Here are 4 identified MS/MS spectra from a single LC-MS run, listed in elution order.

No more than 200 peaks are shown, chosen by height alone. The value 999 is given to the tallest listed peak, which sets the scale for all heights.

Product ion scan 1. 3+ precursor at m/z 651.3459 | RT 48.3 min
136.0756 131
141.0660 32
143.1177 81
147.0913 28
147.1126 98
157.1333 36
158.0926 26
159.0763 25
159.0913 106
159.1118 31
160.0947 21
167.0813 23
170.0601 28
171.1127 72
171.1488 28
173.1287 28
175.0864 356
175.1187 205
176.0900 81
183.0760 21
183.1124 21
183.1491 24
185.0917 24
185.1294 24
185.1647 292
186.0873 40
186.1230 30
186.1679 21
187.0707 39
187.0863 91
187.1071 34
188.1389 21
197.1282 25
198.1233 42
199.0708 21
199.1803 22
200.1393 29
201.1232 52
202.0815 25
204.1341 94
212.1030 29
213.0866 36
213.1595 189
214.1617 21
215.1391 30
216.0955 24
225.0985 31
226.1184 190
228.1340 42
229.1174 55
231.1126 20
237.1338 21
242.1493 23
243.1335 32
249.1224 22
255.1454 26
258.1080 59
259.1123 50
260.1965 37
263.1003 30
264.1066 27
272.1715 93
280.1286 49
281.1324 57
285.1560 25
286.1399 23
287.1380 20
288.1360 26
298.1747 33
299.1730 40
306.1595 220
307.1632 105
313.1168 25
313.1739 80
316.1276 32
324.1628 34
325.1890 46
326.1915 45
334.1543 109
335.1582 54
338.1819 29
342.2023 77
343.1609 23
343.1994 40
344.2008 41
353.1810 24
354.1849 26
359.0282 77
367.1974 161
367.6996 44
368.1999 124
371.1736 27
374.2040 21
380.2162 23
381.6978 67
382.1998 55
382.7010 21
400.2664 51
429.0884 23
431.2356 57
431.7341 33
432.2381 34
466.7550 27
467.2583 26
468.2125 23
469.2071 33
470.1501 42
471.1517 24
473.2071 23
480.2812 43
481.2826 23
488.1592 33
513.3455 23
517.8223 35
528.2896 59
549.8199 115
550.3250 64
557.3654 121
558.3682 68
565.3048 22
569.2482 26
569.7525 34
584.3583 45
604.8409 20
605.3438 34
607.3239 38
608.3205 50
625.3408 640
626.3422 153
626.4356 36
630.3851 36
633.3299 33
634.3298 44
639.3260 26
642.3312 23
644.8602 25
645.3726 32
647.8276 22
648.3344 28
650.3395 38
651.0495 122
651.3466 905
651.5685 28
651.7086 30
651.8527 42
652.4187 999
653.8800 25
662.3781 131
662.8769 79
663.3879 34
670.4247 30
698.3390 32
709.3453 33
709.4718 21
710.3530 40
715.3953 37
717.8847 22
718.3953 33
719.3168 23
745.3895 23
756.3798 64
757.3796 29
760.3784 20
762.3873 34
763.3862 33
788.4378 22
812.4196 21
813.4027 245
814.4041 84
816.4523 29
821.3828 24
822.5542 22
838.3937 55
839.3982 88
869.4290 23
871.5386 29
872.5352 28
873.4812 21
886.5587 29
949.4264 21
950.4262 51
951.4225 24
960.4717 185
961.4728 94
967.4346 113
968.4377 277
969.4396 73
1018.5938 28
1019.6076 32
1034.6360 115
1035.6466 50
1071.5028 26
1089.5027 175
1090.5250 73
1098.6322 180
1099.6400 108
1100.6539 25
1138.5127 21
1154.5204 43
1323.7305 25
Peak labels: 175.1187 (y1+ +R), 272.1715 (y2+ +P), 400.2664 (y3+ +K), 513.3455 (y4+ +L), 626.4356 (y5+ +L), 886.5587 (y7+ +LM(ox)), 1098.6322 (y9+ +PD), 549.8199 (y9++), 662.3781 (y11++ +PQ), 171.1127 (b2+ +LG), 299.1730 (b3+ +Q), 158.0926 (y1-NH3+), 255.1454 (y2-NH3+), 709.4718 (y6-CH4SO+), 822.5542 (y7-CH4SO+), 1034.6360 (y9-CH4SO+), 517.8223 (y9-CH4SO++), 604.8409 (y10-H2O++), 717.8847 (y12-H2O++), 143.1177 (a2+), 651.3466 (precursor+++), 550.3250 (y9++ iso1), 662.8769 (y11++ iso1), 1035.6466 (y9-CH4SO+ iso1), 1099.6400 (y9+ iso1)
ID: LGQNSEPQPDLM(ox)LLKPR [90%]
Intensity explained: 19% | Backbone bonds with an ion: 10 of 16 | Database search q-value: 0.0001 | Measured neutral mass: 1951.016 Da | Residues the ladder does not order: L1-G2, N4-E6, P7-Q8, P9-D10, L11-M12
Another precursor seems to contribute: IVEFGMPPAGQR, charge 2, m/z 651.34; its peaks: 213.1595 (b2+), 342.2023 (b3+), 431.2356 (y4+), 528.2896 (y5+), 625.3408 (y6+), 756.3798 (y7+), 813.4027 (y8+), 960.4717 (y9+)

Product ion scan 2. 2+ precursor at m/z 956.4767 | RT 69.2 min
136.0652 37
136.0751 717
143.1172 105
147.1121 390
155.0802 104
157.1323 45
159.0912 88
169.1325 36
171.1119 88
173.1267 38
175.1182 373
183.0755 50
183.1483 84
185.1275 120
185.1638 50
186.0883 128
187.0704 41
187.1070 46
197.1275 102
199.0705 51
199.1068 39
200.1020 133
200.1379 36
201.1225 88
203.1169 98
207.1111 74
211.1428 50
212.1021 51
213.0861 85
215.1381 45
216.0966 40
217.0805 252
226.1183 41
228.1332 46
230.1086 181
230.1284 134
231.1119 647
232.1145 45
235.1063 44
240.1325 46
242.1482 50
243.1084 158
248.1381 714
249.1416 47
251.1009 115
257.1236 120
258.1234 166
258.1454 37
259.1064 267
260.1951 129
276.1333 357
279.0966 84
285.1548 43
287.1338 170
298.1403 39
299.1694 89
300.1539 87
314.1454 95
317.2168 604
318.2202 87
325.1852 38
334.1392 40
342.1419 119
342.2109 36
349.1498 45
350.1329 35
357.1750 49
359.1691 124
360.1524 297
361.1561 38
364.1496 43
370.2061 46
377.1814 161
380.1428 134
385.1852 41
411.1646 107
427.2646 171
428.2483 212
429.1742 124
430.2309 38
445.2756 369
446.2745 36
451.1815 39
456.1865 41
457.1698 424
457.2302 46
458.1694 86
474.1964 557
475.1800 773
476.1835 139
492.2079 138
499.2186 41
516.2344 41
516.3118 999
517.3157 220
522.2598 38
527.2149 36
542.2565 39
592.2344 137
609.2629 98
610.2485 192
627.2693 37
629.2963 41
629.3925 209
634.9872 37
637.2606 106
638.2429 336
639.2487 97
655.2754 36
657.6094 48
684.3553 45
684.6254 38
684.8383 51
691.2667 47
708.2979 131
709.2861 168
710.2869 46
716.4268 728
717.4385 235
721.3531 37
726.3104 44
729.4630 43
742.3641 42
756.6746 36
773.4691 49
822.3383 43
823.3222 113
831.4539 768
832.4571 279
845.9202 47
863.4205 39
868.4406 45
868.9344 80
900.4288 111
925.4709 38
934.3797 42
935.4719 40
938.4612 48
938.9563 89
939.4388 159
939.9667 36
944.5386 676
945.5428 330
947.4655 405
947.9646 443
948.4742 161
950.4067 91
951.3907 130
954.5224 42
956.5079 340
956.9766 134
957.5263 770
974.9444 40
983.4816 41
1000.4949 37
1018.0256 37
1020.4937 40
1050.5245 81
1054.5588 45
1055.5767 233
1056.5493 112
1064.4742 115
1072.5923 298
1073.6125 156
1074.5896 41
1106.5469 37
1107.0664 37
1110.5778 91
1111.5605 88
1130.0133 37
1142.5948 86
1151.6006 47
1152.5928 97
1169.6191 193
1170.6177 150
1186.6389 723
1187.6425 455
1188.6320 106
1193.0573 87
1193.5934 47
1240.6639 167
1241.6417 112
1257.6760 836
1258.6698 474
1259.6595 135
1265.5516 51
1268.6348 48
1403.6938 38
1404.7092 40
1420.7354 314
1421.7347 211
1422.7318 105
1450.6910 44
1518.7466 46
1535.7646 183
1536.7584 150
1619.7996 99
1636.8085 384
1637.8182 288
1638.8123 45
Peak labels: 147.1121 (y1+ +K), 260.1951 (y2+ +L), 317.2168 (y3+ +G), 445.2756 (y4+ +Q), 516.3118 (y5+ +A), 629.3925 (y6+ +I), 716.4268 (y7+ +S), 831.4539 (y8+ +D), 944.5386 (y9+ +L), 1072.5923 (y10+ +Q), 1186.6389 (y11+ +N), 1257.6760 (y12+ +A), 1420.7354 (y13+ +Y), 1535.7646 (y14+ +D), 1636.8085 (y15+ +T), 276.1333 (b2+ +QF), 377.1814 (b3+ +T), 492.2079 (b4+ +D), 655.2754 (b5+ +Y), 726.3104 (b6+ +A), 427.2646 (y4-H2O+), 428.2483 (y4-NH3+), 1055.5767 (y10-NH3+), 1169.6191 (y11-NH3+), 1518.7466 (y14-NH3+), 258.1234 (b2-H2O+), 259.1064 (b2-NH3+), 359.1691 (b3-H2O+), 360.1524 (b3-NH3+), 474.1964 (b4-H2O+), 475.1800 (b4-NH3+), 637.2606 (b5-H2O+), 638.2429 (b5-NH3+), 708.2979 (b6-H2O+), 709.2861 (b6-NH3+), 822.3383 (b7-H2O+), 823.3222 (b7-NH3+), 248.1381 (a2+), 947.4655 (precursor-H2O++), 143.1172 (internal-GL-CO), 157.1323 (internal-IA-CO), 171.1119 (internal-GL), 173.1267 (internal-SI-CO), 185.1275 (internal-IA), 186.0883 (internal-AN), 199.0705 (internal-TD-H2O), 200.1020 (internal-AQ), 201.1225 (internal-SI), 207.1111 (internal-YA-CO), 217.0805 (internal-TD), 235.1063 (internal-YA), 242.1482 (internal-QL), 243.1084 (internal-NQ), 251.1009 (internal-DY-CO), 257.1236 (internal-AQG), 279.0966 (internal-DY), 299.1694 (internal-QGL), 314.1454 (internal-ANQ), 349.1498 (internal-YAN), 350.1329 (internal-DYA), 357.1750 (internal-QLD), 364.1496 (internal-FTD), 370.2061 (internal-IAQG), 380.1428 (internal-TDY), 451.1815 (internal-TDYA), 527.2149 (internal-FTDY), 136.0751 (immonium Y), 249.1416 (a2+ iso1), 318.2202 (y3+ iso1), 361.1561 (b3-NH3+ iso1), 446.2745 (y4+ iso1), 476.1835 (b4-NH3+ iso1), 517.3157 (y5+ iso1), 639.2487 (b5-NH3+ iso1), 710.2869 (b6-NH3+ iso1), 832.4571 (y8+ iso1), 945.5428 (y9+ iso1), 947.9646 (precursor-H2O++ iso1), 948.4742 (precursor-H2O++ iso2), 1170.6177 (y11-NH3+ iso1), 1187.6425 (y11+ iso1), 1258.6698 (y12+ iso1), 1421.7347 (y13+ iso1), 1422.7318 (y13+ iso2), 1536.7584 (y14+ iso1), 1637.8182 (y15+ iso1), 1638.8123 (y15+ iso2)
ID: QFTDYANQLDSIAQGLK [99%]
Intensity explained: 67% | Backbone bonds with an ion: 15 of 16 | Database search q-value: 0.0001 | Measured neutral mass: 1910.939 Da | Residues the ladder does not order: Q1-F2

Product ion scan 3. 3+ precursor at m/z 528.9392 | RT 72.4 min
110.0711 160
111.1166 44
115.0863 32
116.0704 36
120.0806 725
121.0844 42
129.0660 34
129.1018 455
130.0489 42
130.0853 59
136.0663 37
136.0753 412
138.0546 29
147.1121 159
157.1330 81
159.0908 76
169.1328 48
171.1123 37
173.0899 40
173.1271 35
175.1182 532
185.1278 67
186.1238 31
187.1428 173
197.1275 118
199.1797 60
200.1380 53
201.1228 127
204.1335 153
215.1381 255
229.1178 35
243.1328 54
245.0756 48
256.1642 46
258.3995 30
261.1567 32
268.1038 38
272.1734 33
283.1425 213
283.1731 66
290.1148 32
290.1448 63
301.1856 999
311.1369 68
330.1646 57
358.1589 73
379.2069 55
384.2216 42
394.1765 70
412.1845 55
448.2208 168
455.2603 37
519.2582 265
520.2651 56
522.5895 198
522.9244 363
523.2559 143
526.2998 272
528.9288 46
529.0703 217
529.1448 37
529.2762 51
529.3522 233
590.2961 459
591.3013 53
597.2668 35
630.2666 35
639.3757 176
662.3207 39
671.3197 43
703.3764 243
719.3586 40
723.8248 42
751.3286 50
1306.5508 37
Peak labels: 147.1121 (y1+ +K), 204.1335 (y2+ +G), 301.1856 (y3+ +P), 448.2208 (y4+ +M(ox)), 519.2582 (y5+ +A), 590.2961 (y6+ +A), 703.3764 (y7+ +L), 719.3586 (y13++), 311.1369 (b2+ +FY), 412.1845 (b3+ +T), 129.1018 (y1-H2O+), 130.0853 (y1-NH3+), 186.1238 (y2-H2O+), 283.1731 (y3-H2O+), 384.2216 (y4-CH4SO+), 455.2603 (y5-CH4SO+), 526.2998 (y6-CH4SO+), 639.3757 (y7-CH4SO+), 394.1765 (b3-H2O+), 751.3286 (b6-H2O+), 283.1425 (a2+), 157.1330 (internal-LA-CO), 185.1278 (internal-LA), 187.1428 (internal-TL-CO), 197.1275 (internal-TL-H2O), 201.1228 (internal-LD-CO), 215.1381 (internal-TL), 229.1178 (internal-LD), 243.1328 (internal-EL), 245.0756 (internal-DE), 256.1642 (internal-LAA), 290.1148 (internal-AAM(ox)), 330.1646 (internal-TLD), 358.1589 (internal-LDE), 120.0806 (immonium F), 136.0753 (immonium Y), 121.0844 (immonium F iso1), 520.2651 (y5+ iso1), 591.3013 (y6+ iso1)
ID: FYTLDELLAAM(ox)PGK [99%]
Intensity explained: 68% | Backbone bonds with an ion: 10 of 13 | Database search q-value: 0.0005 | Measured neutral mass: 1583.796 Da | Residues the ladder does not order: L4-L7

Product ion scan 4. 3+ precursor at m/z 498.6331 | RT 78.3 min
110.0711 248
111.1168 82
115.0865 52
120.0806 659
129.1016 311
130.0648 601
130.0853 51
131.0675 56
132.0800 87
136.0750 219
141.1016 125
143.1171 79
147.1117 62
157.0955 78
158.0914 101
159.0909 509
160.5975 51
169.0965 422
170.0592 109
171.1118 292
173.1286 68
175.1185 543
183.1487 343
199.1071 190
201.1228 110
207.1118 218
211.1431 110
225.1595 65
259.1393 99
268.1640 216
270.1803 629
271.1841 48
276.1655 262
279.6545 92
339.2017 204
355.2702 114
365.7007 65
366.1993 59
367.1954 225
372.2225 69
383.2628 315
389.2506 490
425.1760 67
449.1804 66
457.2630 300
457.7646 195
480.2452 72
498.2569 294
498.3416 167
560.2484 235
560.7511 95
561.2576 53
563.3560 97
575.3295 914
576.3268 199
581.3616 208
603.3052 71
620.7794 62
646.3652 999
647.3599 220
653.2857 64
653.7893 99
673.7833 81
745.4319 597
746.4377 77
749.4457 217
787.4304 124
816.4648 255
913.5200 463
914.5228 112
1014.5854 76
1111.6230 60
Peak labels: 175.1185 (y1+ +R), 276.1655 (y2+ +T), 389.2506 (y3+ +L), 575.3295 (y4+ +W), 646.3652 (y5+ +A), 745.4319 (y6+ +V), 816.4648 (y7+ +A), 913.5200 (y8+ +P), 457.2630 (y8++), 1111.6230 (y10+ +PT), 157.0955 (b2+ +VG), 270.1803 (b3+ +I), 383.2628 (b4+ +I), 581.3616 (b6+ +PT), 749.4457 (b8+ +PA), 158.0914 (y1-NH3+), 259.1393 (y2-NH3+), 372.2225 (y3-NH3+), 279.6545 (y4-NH3++), 563.3560 (b6-H2O+), 129.1016 (a2+), 355.2702 (a4+), 141.1016 (internal-PA-CO), 143.1171 (internal-GI-CO), 169.0965 (internal-PA), 171.1118 (internal-GI), 183.1487 (internal-IP-CO), 199.1071 (internal-PT), 211.1431 (internal-IP), 268.1640 (internal-PAV), 339.2017 (internal-PAVA), 367.1954 (internal-PTPA), 159.0909 (immonium W), 271.1841 (b3+ iso1), 457.7646 (y8++ iso1), 746.4377 (y6+ iso1), 914.5228 (y8+ iso1)
ID: VGIIPTPAVAWLTR [99%]
Intensity explained: 68% | Backbone bonds with an ion: 11 of 13 | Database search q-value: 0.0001 | Measured neutral mass: 1492.877 Da | Residues the ladder does not order: V1-G2, P5-T6

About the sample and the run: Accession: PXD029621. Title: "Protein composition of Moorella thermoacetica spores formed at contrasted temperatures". This one is from Moorella thermoacetica ATCC 39073. Recorded for this sample: strain: ATCC 39073; material: spores; treatment: sporulation at 55 °C; medium: meat liver agar; extract: total spore protein extract. Digestion protease: trypsin. Instrument: Exactive Plus (fragmentation by HCD).